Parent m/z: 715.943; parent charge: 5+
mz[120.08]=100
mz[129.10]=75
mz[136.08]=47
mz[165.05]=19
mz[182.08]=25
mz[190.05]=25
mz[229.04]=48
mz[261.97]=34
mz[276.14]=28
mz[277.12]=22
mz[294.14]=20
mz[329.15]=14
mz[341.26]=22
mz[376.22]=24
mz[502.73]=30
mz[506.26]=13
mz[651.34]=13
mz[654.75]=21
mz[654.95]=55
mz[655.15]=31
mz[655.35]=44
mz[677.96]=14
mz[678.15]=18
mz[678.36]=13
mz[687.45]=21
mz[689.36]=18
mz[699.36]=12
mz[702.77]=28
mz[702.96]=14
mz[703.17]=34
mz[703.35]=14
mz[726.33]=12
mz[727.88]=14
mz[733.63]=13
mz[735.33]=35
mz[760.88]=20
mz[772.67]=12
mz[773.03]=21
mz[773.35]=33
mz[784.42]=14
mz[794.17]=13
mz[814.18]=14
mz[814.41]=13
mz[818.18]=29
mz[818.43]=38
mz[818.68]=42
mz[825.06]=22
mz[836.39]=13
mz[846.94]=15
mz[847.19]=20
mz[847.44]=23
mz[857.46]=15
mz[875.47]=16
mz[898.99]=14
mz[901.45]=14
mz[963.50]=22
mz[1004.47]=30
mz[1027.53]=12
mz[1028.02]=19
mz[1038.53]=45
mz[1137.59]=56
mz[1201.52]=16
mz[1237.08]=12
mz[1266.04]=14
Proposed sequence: KAASDLM(+15.99)SYC(+57.02)EQHARNDPLLVGVPASENPFKD, probability 0.60; alternatively anything else, probability 0.40
Annotated peaks:
- Imm-F, 120.08
- Imm-Y, 136.08
- y9++, 502.73
- y4, 506.26
- b19+++, 735.33
- b20+++, 773.03
- b22+++, 825.06
- y7, 836.39
- y9, 1004.47
- b22++, 1237.08

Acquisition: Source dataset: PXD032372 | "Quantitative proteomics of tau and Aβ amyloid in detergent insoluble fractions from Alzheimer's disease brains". Sample organism: Homo sapiens. Recorded for this sample: material: frontal cortex; clinical group: Alzheimer's disease. Protease: Lys-N. The mass spectrometer used was Orbitrap Eclipse, with HCD as the fragmentation method.